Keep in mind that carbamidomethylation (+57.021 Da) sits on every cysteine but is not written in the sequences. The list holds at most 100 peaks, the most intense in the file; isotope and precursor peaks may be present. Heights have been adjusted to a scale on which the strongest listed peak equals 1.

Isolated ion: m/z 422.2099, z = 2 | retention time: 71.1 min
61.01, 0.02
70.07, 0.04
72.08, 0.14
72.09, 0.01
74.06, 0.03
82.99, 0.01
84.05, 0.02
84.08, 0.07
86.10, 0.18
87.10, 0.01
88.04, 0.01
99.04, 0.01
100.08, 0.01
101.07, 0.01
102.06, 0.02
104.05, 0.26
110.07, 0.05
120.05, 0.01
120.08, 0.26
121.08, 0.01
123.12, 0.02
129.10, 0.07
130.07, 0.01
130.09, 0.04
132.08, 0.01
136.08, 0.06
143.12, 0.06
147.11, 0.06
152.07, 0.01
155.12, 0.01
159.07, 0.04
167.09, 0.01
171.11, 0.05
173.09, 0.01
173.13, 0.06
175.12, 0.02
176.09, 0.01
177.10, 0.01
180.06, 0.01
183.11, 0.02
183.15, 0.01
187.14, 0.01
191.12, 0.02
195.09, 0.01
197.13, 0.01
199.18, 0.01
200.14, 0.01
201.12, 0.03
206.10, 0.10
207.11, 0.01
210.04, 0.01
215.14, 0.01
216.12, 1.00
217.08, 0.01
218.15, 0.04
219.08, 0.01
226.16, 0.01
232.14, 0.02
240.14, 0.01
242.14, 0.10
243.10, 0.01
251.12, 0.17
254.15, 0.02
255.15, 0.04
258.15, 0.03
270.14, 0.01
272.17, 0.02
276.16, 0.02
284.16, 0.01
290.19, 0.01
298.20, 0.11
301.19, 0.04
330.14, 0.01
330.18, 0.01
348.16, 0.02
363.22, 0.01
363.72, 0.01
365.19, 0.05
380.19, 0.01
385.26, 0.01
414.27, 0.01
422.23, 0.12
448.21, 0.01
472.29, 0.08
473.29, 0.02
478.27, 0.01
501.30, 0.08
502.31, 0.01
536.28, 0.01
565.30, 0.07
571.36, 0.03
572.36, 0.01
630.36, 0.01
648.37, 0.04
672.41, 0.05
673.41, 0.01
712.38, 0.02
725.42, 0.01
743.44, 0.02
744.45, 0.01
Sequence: MFSLM(ox)AK (99%)
Error: +2.6 ppm | Bonds covered: 6 of 6 | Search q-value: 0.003 | Taxon: Caenorhabditis elegans | Neutral mass: 842.405 Da
Peak assignments: immonium K-NH3 at 84.08 | immonium L/I at 86.10 | immonium L/I iso1 at 87.10 | immonium M at 104.05 | immonium F at 120.08 | immonium F iso1 at 121.08 | y1-H2O at 129.10 | y1-NH3 at 130.09 | y1 at 147.11 | y2-H2O at 200.14 | y2-NH3 at 201.12 | y2 at 218.15 | a2 at 251.12 | y3-CH4SO at 301.19 | y3-NH3 at 348.16 | y3 at 365.19 | y4-CH4SO at 414.27 | y4 at 478.27 | y5-CH4SO at 501.30 | y5-CH4SO iso1 at 502.31 | y5 at 565.30 | y6-CH4SO at 648.37 | y6 at 712.38

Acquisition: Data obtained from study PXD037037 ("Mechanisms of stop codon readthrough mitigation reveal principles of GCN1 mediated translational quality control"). Organisms in this study: Caenorhabditis elegans and Homo sapiens. The digest was prepared with trypsin. The instrument in this experiment was Q Exactive HF; ions were fragmented by HCD.